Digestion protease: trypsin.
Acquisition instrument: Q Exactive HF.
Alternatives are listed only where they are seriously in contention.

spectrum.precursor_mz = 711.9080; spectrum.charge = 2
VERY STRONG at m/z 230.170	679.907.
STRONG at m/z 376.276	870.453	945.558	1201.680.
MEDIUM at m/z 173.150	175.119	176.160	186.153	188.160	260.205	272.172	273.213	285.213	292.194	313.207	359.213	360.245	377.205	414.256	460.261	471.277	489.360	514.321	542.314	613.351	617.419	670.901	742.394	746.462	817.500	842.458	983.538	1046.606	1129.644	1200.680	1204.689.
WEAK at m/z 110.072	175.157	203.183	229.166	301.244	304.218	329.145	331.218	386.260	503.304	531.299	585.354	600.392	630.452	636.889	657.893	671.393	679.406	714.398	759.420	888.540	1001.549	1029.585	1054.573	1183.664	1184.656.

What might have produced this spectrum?
(+229.16)-M(+15.99)TGAAEQIK(+229.16)
Confidence: near certain, 99%
Also possible: none found

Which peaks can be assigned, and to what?
230.170 [tag ion], 329.145 [AEQ internal], 376.276 [y1], 377.205 [b1], 414.256 [b2-CH4SO], 471.277 [b3-CH4SO], 489.360 [y2], 542.314 [b4-CH4SO], 600.392 [y3-NH3], 613.351 [b5-CH4SO], 617.419 [y3], 679.907 [p-CH4SO++], 742.394 [b6-CH4SO], 746.462 [y4], 817.500 [y5], 870.453 [b7-CH4SO], 888.540 [y6], 945.558 [y7], 983.538 [b8-CH4SO], 1029.585 [y8-NH3], 1046.606 [y8]

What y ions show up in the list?
y1, y2, y3, y4, y5, y6, y7 and y8.

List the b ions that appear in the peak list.
b1.